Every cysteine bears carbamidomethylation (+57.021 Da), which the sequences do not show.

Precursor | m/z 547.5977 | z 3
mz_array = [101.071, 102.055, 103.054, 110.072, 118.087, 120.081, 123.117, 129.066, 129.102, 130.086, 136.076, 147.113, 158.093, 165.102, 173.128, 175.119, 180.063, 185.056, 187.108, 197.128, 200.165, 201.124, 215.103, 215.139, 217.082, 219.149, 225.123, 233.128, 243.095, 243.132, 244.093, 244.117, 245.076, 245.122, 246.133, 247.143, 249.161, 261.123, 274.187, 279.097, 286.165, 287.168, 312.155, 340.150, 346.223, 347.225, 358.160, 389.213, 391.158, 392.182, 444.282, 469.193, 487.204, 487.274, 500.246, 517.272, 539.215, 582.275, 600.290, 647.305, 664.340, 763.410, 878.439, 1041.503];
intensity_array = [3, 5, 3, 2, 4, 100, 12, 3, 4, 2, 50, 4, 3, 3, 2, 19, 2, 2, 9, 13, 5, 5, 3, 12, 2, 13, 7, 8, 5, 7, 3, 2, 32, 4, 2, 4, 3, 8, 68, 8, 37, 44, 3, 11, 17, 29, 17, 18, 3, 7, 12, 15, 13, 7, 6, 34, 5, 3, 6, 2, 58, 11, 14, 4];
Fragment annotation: 175.119 [y1 +R], 274.187 [y2 +V], 389.213 [y3 +D], 517.272 [y4 +Q], 664.340 [y5 +F], 763.410 [y6 +V], 878.439 [y7 +D], 1041.503 [y8 +Y], 243.132 [b2 +EI], 358.160 [b3 +D], 487.204 [b4 +E], 600.290 [b5 +L], 158.093 [y1-NH3], 500.246 [y4-NH3], 225.123 [b2-H2O], 340.150 [b3-H2O], 469.193 [b4-H2O], 582.275 [b5-H2O], 102.055 [a1], 215.139 [a2], 187.108 [int DV-CO], 215.103 [int DV], 217.082 [int DE-CO], 219.149 [int VF-CO], 244.093 [int QD], 245.076 [int DE], 247.143 [int VF], 279.097 [int YD], 391.158 [int FQD], 392.182 [int LYD], 101.071 [immonium Q], 120.081 [immonium F], 136.076 [immonium Y]
Sequences that fit:
1. EIDELYDVFQDVR | high
Mods: none
Chemical formula: C73H109N17O26
Calculated monoisotopic mass: 1639.7730 Da
Error: -1.0 ppm
Share of listed intensity explained: 69%
Bond coverage: 11 of 12
Residues whose order the peaks leave open: E1-I2

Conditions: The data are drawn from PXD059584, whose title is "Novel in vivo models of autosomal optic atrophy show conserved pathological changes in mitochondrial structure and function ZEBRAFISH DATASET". Species of origin: Danio rerio. Conditions of this sample: material: larval heads. Enzyme: trypsin. Data were collected on Q Exactive. Fragment m/z values are singly charged equivalents where a charge could be assigned, and as recorded otherwise.